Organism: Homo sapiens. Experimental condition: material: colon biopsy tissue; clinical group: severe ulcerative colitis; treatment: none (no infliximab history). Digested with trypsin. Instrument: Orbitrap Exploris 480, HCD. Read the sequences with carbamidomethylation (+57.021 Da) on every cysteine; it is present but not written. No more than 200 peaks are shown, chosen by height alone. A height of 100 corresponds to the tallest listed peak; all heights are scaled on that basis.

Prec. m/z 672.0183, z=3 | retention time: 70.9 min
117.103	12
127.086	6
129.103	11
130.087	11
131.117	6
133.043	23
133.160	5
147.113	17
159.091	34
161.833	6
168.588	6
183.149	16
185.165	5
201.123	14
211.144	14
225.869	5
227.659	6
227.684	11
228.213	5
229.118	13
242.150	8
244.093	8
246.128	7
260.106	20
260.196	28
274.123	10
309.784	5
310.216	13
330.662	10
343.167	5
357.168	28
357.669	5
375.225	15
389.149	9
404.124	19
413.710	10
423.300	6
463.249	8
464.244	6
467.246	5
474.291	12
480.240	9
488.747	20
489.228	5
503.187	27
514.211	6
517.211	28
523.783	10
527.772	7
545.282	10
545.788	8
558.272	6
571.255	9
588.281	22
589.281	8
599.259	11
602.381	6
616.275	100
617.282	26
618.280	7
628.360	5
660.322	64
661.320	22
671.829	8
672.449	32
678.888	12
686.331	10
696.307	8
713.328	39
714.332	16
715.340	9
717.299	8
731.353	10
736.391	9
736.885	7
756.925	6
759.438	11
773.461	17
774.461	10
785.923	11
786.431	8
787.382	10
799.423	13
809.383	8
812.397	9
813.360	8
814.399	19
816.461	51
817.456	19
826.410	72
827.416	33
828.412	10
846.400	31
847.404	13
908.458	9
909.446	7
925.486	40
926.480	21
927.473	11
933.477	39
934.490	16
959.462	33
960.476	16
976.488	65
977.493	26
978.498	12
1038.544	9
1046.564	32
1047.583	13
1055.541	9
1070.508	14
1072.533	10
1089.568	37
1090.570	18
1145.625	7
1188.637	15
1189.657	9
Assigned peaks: 129.103 [y1-H2O] | 130.087 [y1-NH3] | 133.043 [imm(C(cam))] | 147.113 [y1] | 183.149 [int IP-CO] | 201.123 [int DI-CO] | 211.144 [int IP] | 229.118 [int DI] | 244.093 [int EN] | 246.128 [int LC-CO] | 260.106 [b2] | 260.196 [y2] | 274.123 [int LC] | 375.225 [y3] | 389.149 [b3] | 404.124 [int CEN] | 474.291 [y4] | 488.747 [y8^2+] | 503.187 [b4] | 588.281 [a5] | 589.281 [a5 13C] | 616.275 [b5] | 617.282 [b5 13C] | 618.280 [b5 13C2] | 628.360 [y5-NH3] | 696.307 [b6-NH3] | 713.328 [b6] | 714.332 [b6 13C] | 715.340 [b6 13C2] | 759.438 [y6] | 799.423 [y7-NH3] | 809.383 [b7-NH3] | 816.461 [y7] | 826.410 [b7] | 827.416 [b7 13C] | 828.412 [b7 13C2] | 908.458 [b8-NH3] | 925.486 [b8] | 959.462 [y8-NH3] | 976.488 [y8] | 977.493 [y8 13C] | 978.498 [y8 13C2] | 1089.568 [y9] | 1090.570 [y9 13C] | 1188.637 [y10]
Likeliest peptide: VCENIPIVLCGNK(+43.01)VDIK, probability 0.90
Mods: carbamylation on K13; Calculated monoisotopic mass: 2013.0387 Da; Precursor mass error: -2.8 ppm; Matched intensity: 52%; Cleavages seen: 14 of 16; Observed mass: 2013.033 Da